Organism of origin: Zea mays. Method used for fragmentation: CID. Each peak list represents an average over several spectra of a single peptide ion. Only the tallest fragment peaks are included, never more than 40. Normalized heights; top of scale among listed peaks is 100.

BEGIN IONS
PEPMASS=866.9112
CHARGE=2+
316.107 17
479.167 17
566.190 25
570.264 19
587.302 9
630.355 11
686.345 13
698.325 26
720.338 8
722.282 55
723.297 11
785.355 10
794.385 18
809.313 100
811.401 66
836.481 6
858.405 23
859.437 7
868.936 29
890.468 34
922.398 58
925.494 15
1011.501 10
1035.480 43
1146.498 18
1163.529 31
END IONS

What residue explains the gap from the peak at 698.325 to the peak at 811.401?
Taking the difference yields 113.076, in agreement with leucine or isoleucine (L/I), residue mass 113.084.

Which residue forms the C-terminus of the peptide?
H (histidine).

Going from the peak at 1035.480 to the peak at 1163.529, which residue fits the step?
The separation is 128.049, consistent with glutamine (Q) at residue mass 128.059.

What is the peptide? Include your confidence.
FFFQQLISGVSYC[Carbamidomethyl]H, confident

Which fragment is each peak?
mz,ion
316.11,y2
479.17,y3
566.19,y4
570.26,b4
698.33,b5
722.28,y6
723.30,y6+i
794.39,b6-NH3
809.31,y7
811.40,b6
858.41,precursor-NH3^2
922.40,y8
1011.50,b8
1035.48,y9
1146.50,y10-NH3
1163.53,y10

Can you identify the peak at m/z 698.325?
m/z 698.325 is labelled b5, which refers to the first 5 residues (FFFQQ), charge 1+.

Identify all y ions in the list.
y2, y3, y4, y6, y7, y8, y9 and y10.

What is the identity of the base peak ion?
m/z 809.313 is assigned as y7, that is, the last 7 residues (SGVSYCH), charge 1+.

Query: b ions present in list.
b4, b5, b6 and b8.